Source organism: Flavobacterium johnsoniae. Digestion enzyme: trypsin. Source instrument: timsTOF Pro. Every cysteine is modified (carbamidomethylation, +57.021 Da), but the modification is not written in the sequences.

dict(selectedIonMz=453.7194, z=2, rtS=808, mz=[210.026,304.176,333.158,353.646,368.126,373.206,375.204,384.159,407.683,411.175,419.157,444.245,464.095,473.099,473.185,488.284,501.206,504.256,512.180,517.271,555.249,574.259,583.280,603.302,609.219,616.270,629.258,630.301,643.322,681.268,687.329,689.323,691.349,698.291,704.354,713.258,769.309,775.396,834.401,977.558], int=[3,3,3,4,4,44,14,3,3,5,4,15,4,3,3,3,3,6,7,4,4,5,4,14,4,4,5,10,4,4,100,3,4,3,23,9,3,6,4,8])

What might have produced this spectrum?
1) MATDLGNGK - confident, 99%

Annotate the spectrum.
375.204 → y4
488.284 → y5
603.302 → y6
704.354 → y7
775.396 → y8
419.157 → b4
687.329 → y7-NH3
Probably mixed in: AFGGEAPEK [z=2] - b4 333.158, y3 373.206, y4 444.245, y8 834.401